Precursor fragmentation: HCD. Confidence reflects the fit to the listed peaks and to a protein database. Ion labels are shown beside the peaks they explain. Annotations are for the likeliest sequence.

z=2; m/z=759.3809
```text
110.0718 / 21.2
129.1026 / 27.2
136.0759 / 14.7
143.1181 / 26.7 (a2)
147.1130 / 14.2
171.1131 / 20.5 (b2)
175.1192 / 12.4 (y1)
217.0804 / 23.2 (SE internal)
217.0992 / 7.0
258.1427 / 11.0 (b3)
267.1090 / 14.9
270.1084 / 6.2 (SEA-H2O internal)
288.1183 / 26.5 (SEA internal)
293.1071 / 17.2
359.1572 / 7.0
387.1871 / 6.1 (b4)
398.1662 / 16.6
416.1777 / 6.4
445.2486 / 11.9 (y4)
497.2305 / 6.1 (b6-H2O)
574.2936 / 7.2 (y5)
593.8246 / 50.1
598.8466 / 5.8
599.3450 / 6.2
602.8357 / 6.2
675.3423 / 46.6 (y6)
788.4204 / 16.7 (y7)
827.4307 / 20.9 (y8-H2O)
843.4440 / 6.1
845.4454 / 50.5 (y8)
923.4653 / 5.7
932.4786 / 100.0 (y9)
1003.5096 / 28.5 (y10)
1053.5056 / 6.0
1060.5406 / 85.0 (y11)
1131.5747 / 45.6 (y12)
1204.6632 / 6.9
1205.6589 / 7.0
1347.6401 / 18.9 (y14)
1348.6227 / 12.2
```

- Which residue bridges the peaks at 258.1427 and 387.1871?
  The residue matching the gap of 129.0444 is glutamate (E), residue mass 129.0426.

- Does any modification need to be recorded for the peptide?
  No, there is none to report.

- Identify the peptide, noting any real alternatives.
  AVSEAGASGITEAQAR, 99%

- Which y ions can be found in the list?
  y1, y4, y5, y6, y7, y8, y9, y10, y11, y12 and y14.

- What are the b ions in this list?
  b2, b3 and b4.

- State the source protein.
  SUN domain-containing protein 1 (SUN1, O94901), residues 581 to 596.

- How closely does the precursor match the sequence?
  The theoretical m/z is 759.3814, which gives an error of -0.6 ppm.